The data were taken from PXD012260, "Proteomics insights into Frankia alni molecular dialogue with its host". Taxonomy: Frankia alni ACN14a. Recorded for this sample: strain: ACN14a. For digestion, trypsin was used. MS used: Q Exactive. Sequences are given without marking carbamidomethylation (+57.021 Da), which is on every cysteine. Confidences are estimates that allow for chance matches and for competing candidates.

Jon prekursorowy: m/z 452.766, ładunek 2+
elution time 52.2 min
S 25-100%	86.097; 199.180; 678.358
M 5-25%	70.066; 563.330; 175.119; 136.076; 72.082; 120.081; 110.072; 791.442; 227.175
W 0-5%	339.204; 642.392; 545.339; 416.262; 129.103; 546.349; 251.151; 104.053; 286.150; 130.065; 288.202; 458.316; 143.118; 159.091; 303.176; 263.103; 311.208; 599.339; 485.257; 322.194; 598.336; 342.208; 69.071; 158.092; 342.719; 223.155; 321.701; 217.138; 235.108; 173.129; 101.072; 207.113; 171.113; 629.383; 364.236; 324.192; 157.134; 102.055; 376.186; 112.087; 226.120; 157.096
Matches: {"ILDFLQR": "almost certain"}
Mods: none | Elemental formula: C42H69N11O11 | Calculated monoisotopic mass: 903.5178 Da | Backbone bonds with an ion: 6 of 6 | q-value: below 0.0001 | Observed mass: 903.517 Da | Order taken from the database: none
Identified fragments: imm(L/I) = 86.097, imm(Q) = 101.072, imm(R-NH3) = 112.087, imm(F) = 120.081, y1-NH3+ = 158.092, y1+ = 175.119, a2+ = 199.180, b2+ = 227.175, int DF-CO = 235.108, int DF = 263.103, y2-NH3+ = 286.150, y2+ = 303.176, b3-H2O+ = 324.192, int LDF = 376.186, y3+ = 416.262, y4+ = 563.330, y5+ = 678.358, y6+ = 791.442